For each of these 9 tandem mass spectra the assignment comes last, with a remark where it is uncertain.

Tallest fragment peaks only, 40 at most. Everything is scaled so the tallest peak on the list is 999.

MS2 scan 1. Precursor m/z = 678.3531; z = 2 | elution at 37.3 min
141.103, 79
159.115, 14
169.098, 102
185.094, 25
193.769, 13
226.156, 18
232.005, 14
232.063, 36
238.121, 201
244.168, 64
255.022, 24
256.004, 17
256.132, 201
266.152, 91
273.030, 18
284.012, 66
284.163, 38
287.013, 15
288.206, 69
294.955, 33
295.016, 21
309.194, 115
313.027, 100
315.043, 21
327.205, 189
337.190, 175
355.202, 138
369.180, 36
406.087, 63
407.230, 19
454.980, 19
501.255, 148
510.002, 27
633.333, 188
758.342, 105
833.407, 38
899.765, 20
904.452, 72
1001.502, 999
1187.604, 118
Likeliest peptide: APSVPAAEPEYPK
Confidence: 90%
Lower-ranked matches: -
PTMs: none
Precursor error: +10.9 ppm
Assigned peaks:
141.103, 79 [a2]
159.115, 14 [unknown]
169.098, 102 [b2]
185.094, 25 [int(PS)]
193.769, 13 [unknown]
226.156, 18 [y2-H2O]
232.005, 14 [unknown]
232.063, 36 [unknown]
238.121, 201 [b3-H2O]
244.168, 64 [y2]
255.022, 24 [unknown]
256.004, 17 [unknown]
256.132, 201 [b3]
266.152, 91 [int(PSV-H2O)]
273.030, 18 [unknown]
284.012, 66 [unknown]
284.163, 38 [int(PSV)]
287.013, 15 [unknown]
288.206, 69 [unknown]
294.955, 33 [unknown]
295.016, 21 [unknown]
309.194, 115 [unknown]
313.027, 100 [unknown]
315.043, 21 [unknown]
327.205, 189 [a4]
337.190, 175 [b4-H2O]
355.202, 138 [b4]
369.180, 36 [int(PAAE)]
406.087, 63 [unknown]
407.230, 19 [y3]
454.980, 19 [unknown]
501.255, 148 [y9++]
510.002, 27 [unknown]
633.333, 188 [y5]
758.342, 105 [unknown]
833.407, 38 [y7]
899.765, 20 [unknown]
904.452, 72 [y8]
1001.502, 999 [y9]
1187.604, 118 [y11]

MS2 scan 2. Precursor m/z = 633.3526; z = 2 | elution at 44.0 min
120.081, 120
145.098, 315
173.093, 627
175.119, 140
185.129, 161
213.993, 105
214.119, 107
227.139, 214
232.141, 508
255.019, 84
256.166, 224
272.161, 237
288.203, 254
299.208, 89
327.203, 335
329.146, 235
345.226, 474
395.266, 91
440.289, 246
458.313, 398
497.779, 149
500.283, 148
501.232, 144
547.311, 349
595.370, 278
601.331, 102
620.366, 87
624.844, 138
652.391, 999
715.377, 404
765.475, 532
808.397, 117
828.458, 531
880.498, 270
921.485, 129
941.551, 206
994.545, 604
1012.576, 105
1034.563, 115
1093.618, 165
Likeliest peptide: TAVNDLGHLLGR
Confidence: 99%
Lower-ranked matches: -
PTMs: none
Precursor error: +1.5 ppm
Organism: Homo sapiens
Assigned peaks:
120.081, 120 [unknown]
145.098, 315 [a2]
173.093, 627 [b2]
175.119, 140 [y1]
185.129, 161 [unknown]
213.993, 105 [unknown]
214.119, 107 [int(VN)]
227.139, 214 [unknown]
232.141, 508 [y2]
255.019, 84 [unknown]
256.166, 224 [unknown]
272.161, 237 [b3]
288.203, 254 [unknown]
299.208, 89 [unknown]
327.203, 335 [unknown]
329.146, 235 [int(VND)]
345.226, 474 [y3]
395.266, 91 [unknown]
440.289, 246 [unknown]
458.313, 398 [y4]
497.779, 149 [y9++]
500.283, 148 [unknown]
501.232, 144 [b5]
547.311, 349 [y10++]
595.370, 278 [y5]
601.331, 102 [unknown]
620.366, 87 [unknown]
624.844, 138 [prec-NH3++]
652.391, 999 [y6]
715.377, 404 [unknown]
765.475, 532 [y7]
808.397, 117 [b8]
828.458, 531 [unknown]
880.498, 270 [y8]
921.485, 129 [b9]
941.551, 206 [unknown]
994.545, 604 [y9]
1012.576, 105 [unknown]
1034.563, 115 [b10]
1093.618, 165 [y10]

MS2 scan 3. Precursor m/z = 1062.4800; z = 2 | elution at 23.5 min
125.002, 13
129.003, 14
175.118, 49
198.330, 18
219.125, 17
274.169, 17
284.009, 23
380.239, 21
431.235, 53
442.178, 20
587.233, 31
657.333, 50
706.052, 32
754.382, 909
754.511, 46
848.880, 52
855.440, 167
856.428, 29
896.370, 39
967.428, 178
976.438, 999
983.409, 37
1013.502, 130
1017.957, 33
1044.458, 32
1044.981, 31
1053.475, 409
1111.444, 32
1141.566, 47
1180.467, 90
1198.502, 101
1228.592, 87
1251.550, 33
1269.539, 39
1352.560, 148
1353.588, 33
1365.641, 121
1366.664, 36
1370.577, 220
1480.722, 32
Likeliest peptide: ATPGTSEDHSQSATPPEQQR
Confidence: 99%
Lower-ranked matches: -
PTMs: none
Precursor error: -2.9 ppm
Organism: Homo sapiens
Assigned peaks:
125.002, 13 [unknown]
129.003, 14 [unknown]
175.118, 49 [y1]
198.330, 18 [unknown]
219.125, 17 [unknown]
274.169, 17 [unknown]
284.009, 23 [unknown]
380.239, 21 [unknown]
431.235, 53 [y3]
442.178, 20 [unknown]
587.233, 31 [int(PGTSED)]
657.333, 50 [y5]
706.052, 32 [unknown]
754.382, 909 [y6]
754.511, 46 [unknown]
848.880, 52 [y15++]
855.440, 167 [y7]
856.428, 29 [unknown]
896.370, 39 [b9]
967.428, 178 [y18-H2O++]
976.438, 999 [y18++]
983.409, 37 [b10]
1013.502, 130 [y9]
1017.957, 33 [y19-H2O++]
1044.458, 32 [unknown]
1044.981, 31 [unknown]
1053.475, 409 [prec-H2O++]
1111.444, 32 [b11]
1141.566, 47 [y10]
1180.467, 90 [b12-H2O]
1198.502, 101 [b12]
1228.592, 87 [y11]
1251.550, 33 [unknown]
1269.539, 39 [b13]
1352.560, 148 [b14-H2O]
1353.588, 33 [unknown]
1365.641, 121 [y12]
1366.664, 36 [unknown]
1370.577, 220 [b14]
1480.722, 32 [unknown]

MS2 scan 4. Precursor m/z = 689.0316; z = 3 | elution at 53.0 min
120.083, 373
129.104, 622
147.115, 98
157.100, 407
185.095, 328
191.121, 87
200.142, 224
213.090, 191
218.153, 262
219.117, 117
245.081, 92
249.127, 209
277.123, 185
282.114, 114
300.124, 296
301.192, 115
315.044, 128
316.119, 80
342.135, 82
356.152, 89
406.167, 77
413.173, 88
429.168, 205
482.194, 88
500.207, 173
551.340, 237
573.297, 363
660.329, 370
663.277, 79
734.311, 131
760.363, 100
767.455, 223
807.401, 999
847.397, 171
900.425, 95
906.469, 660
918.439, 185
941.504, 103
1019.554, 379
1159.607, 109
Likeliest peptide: [+43.0058]-FESGLKGGVKIVFSPEEAK
Confidence: 85%
Lower-ranked matches: -
PTMs: carbamylation on the N-terminus
Precursor error: -7.8 ppm
Organism: Homo sapiens
Assigned peaks:
120.083, 373 [F immonium]
129.104, 622 [y1-H2O]
147.115, 98 [y1]
157.100, 407 [unknown]
185.095, 328 [unknown]
191.121, 87 [unknown]
200.142, 224 [y2-H2O]
213.090, 191 [unknown]
218.153, 262 [y2]
219.117, 117 [unknown]
245.081, 92 [unknown]
249.127, 209 [unknown]
277.123, 185 [unknown]
282.114, 114 [unknown]
300.124, 296 [unknown]
301.192, 115 [unknown]
315.044, 128 [unknown]
316.119, 80 [unknown]
342.135, 82 [unknown]
356.152, 89 [int(PEE)]
406.167, 77 [unknown]
413.173, 88 [unknown]
429.168, 205 [unknown]
482.194, 88 [unknown]
500.207, 173 [unknown]
551.340, 237 [unknown]
573.297, 363 [y5]
660.329, 370 [y6]
663.277, 79 [unknown]
734.311, 131 [unknown]
760.363, 100 [unknown]
767.455, 223 [unknown]
807.401, 999 [y7]
847.397, 171 [unknown]
900.425, 95 [unknown]
906.469, 660 [y8]
918.439, 185 [unknown]
941.504, 103 [unknown]
1019.554, 379 [y9]
1159.607, 109 [unknown]

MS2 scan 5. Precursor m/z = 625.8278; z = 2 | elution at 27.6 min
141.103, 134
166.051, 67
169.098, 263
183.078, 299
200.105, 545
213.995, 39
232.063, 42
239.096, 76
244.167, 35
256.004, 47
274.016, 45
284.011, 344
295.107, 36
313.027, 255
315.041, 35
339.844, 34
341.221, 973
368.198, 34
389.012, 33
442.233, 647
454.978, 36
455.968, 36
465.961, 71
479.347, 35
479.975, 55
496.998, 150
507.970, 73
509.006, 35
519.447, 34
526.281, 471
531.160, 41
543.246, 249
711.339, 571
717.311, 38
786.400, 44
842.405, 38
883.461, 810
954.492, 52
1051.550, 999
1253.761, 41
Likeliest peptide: AQPAPTSAADPPK
Confidence: 99%
Lower-ranked matches: -
PTMs: none
Precursor error: +8.6 ppm
Organism: Homo sapiens
Assigned peaks:
141.103, 134 [int(PA-CO)]
166.051, 67 [unknown]
169.098, 263 [int(PA)]
183.078, 299 [b2-NH3]
200.105, 545 [b2]
213.995, 39 [unknown]
232.063, 42 [unknown]
239.096, 76 [unknown]
244.167, 35 [y2]
256.004, 47 [unknown]
274.016, 45 [unknown]
284.011, 344 [unknown]
295.107, 36 [unknown]
313.027, 255 [unknown]
315.041, 35 [unknown]
339.844, 34 [unknown]
341.221, 973 [y3]
368.198, 34 [b4]
389.012, 33 [unknown]
442.233, 647 [y9++]
454.978, 36 [unknown]
455.968, 36 [unknown]
465.961, 71 [unknown]
479.347, 35 [unknown]
479.975, 55 [unknown]
496.998, 150 [unknown]
507.970, 73 [unknown]
509.006, 35 [unknown]
519.447, 34 [unknown]
526.281, 471 [y11++]
531.160, 41 [unknown]
543.246, 249 [int(PTSAAD)]
711.339, 571 [unknown]
717.311, 38 [unknown]
786.400, 44 [y8]
842.405, 38 [unknown]
883.461, 810 [y9]
954.492, 52 [y10]
1051.550, 999 [y11]
1253.761, 41 [unknown]

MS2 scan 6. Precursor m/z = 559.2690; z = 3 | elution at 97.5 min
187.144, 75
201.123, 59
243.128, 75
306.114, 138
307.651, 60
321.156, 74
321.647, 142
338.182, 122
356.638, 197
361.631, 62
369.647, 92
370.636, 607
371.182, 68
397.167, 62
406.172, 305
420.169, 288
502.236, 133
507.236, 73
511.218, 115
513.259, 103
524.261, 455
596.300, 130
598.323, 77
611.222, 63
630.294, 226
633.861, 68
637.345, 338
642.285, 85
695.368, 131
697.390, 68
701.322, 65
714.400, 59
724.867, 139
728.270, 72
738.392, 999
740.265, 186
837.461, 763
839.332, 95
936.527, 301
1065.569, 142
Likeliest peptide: [+43.0058]-Q[+0.9840]TYSSEVVTLWYR
Confidence: 99%
Lower-ranked matches: -
PTMs: carbamylation on the N-terminus and deamidation on Q1
Precursor error: -2.3 ppm
Organism: Homo sapiens
Assigned peaks:
187.144, 75 [unknown]
201.123, 59 [int(VT)]
243.128, 75 [unknown]
306.114, 138 [unknown]
307.651, 60 [unknown]
321.156, 74 [y2-NH3]
321.647, 142 [unknown]
338.182, 122 [y2]
356.638, 197 [unknown]
361.631, 62 [unknown]
369.647, 92 [unknown]
370.636, 607 [unknown]
371.182, 68 [unknown]
397.167, 62 [unknown]
406.172, 305 [unknown]
420.169, 288 [unknown]
502.236, 133 [unknown]
507.236, 73 [y3-NH3]
511.218, 115 [unknown]
513.259, 103 [unknown]
524.261, 455 [y3]
596.300, 130 [unknown]
598.323, 77 [unknown]
611.222, 63 [b5]
630.294, 226 [unknown]
633.861, 68 [unknown]
637.345, 338 [y4]
642.285, 85 [unknown]
695.368, 131 [unknown]
697.390, 68 [unknown]
701.322, 65 [unknown]
714.400, 59 [unknown]
724.867, 139 [unknown]
728.270, 72 [unknown]
738.392, 999 [y5]
740.265, 186 [b6]
837.461, 763 [y6]
839.332, 95 [b7]
936.527, 301 [y7]
1065.569, 142 [y8]

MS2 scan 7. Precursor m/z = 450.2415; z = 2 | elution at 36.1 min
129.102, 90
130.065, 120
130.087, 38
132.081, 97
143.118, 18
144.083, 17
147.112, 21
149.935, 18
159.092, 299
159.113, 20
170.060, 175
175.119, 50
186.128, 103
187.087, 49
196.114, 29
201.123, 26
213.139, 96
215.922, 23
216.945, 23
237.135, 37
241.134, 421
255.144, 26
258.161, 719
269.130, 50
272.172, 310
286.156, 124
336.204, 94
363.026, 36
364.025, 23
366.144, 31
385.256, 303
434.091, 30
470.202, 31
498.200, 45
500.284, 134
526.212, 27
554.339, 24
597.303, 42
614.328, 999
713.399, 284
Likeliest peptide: WVNDLPR
Confidence: 99%
Lower-ranked matches: -
PTMs: none
Precursor error: +2.6 ppm
Organism: Homo sapiens
Assigned peaks:
129.102, 90 [unknown]
130.065, 120 [unknown]
130.087, 38 [unknown]
132.081, 97 [unknown]
143.118, 18 [unknown]
144.083, 17 [unknown]
147.112, 21 [unknown]
149.935, 18 [unknown]
159.092, 299 [W immonium]
159.113, 20 [unknown]
170.060, 175 [unknown]
175.119, 50 [y1]
186.128, 103 [unknown]
187.087, 49 [unknown]
196.114, 29 [unknown]
201.123, 26 [unknown]
213.139, 96 [unknown]
215.922, 23 [unknown]
216.945, 23 [unknown]
237.135, 37 [unknown]
241.134, 421 [unknown]
255.144, 26 [y2-NH3]
258.161, 719 [a2]
269.130, 50 [unknown]
272.172, 310 [y2]
286.156, 124 [b2]
336.204, 94 [unknown]
363.026, 36 [unknown]
364.025, 23 [unknown]
366.144, 31 [unknown]
385.256, 303 [y3]
434.091, 30 [unknown]
470.202, 31 [unknown]
498.200, 45 [b4-NH3]
500.284, 134 [y4]
526.212, 27 [unknown]
554.339, 24 [unknown]
597.303, 42 [y5-NH3]
614.328, 999 [y5]
713.399, 284 [y6]

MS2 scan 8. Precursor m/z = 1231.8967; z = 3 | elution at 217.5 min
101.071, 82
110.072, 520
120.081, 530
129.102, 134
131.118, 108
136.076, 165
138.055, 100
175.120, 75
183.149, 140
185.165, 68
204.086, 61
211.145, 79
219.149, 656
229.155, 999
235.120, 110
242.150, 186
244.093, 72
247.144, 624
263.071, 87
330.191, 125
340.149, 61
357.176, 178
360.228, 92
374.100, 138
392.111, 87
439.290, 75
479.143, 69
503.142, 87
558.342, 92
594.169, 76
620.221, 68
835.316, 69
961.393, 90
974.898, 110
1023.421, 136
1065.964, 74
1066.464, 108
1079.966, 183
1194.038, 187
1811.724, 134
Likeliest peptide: FVLQDM[+15.9949]ESDIIPEDYDERGELYDDVDHPLPI
Confidence: 60%
Lower-ranked matches: -
Assigned peaks:
101.071, 82 [Q immonium]
110.072, 520 [H immonium]
120.081, 530 [F immonium]
129.102, 134 [unknown]
131.118, 108 [unknown]
136.076, 165 [Y immonium]
138.055, 100 [unknown]
175.120, 75 [unknown]
183.149, 140 [unknown]
185.165, 68 [unknown]
204.086, 61 [unknown]
211.145, 79 [y2-H2O]
219.149, 656 [a2]
229.155, 999 [y2]
235.120, 110 [int(HP)]
242.150, 186 [int(LQ)]
244.093, 72 [int(QD)]
247.144, 624 [b2]
263.071, 87 [int(DM[+15.9949])]
330.191, 125 [unknown]
340.149, 61 [unknown]
357.176, 178 [int(LQD)]
360.228, 92 [b3]
374.100, 138 [int(DM[+15.9949]E-H2O)]
392.111, 87 [int(DM[+15.9949]E)]
439.290, 75 [y4]
479.143, 69 [int(DM[+15.9949]ES)]
503.142, 87 [unknown]
558.342, 92 [unknown]
594.169, 76 [unknown]
620.221, 68 [int(PEDYD)]
835.316, 69 [unknown]
961.393, 90 [unknown]
974.898, 110 [unknown]
1023.421, 136 [unknown]
1065.964, 74 [unknown]
1066.464, 108 [unknown]
1079.966, 183 [unknown]
1194.038, 187 [y20++]
1811.724, 134 [unknown]

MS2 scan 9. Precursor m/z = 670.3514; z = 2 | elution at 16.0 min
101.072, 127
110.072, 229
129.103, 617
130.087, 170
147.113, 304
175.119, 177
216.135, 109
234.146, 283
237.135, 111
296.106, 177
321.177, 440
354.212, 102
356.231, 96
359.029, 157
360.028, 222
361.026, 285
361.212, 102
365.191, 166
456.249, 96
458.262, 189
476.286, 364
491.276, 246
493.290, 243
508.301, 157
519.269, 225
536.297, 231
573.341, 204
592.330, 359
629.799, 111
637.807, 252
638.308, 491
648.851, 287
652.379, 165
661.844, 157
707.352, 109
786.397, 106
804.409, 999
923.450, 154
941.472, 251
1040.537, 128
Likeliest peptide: [+43.0058]-KQVHPDTGISSK
Confidence: 99%
Lower-ranked matches: -
PTMs: carbamylation on the N-terminus
Precursor error: -0.7 ppm
Assigned peaks:
101.072, 127 [Q immonium]
110.072, 229 [H immonium]
129.103, 617 [y1-H2O]
130.087, 170 [y1-NH3]
147.113, 304 [y1]
175.119, 177 [unknown]
216.135, 109 [y2-H2O]
234.146, 283 [y2]
237.135, 111 [int(VH)]
296.106, 177 [unknown]
321.177, 440 [y3]
354.212, 102 [unknown]
356.231, 96 [unknown]
359.029, 157 [unknown]
360.028, 222 [unknown]
361.026, 285 [unknown]
361.212, 102 [unknown]
365.191, 166 [int(QVH)]
456.249, 96 [unknown]
458.262, 189 [unknown]
476.286, 364 [unknown]
491.276, 246 [y5]
493.290, 243 [unknown]
508.301, 157 [a4]
519.269, 225 [b4-NH3]
536.297, 231 [b4]
573.341, 204 [unknown]
592.330, 359 [y6]
629.799, 111 [unknown]
637.807, 252 [unknown]
638.308, 491 [unknown]
648.851, 287 [unknown]
652.379, 165 [unknown]
661.844, 157 [prec-NH3++]
707.352, 109 [y7]
786.397, 106 [y8-H2O]
804.409, 999 [y8]
923.450, 154 [y9-H2O]
941.472, 251 [y9]
1040.537, 128 [y10]

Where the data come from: Derived from Homo sapiens. The data were collected using HCD fragmentation.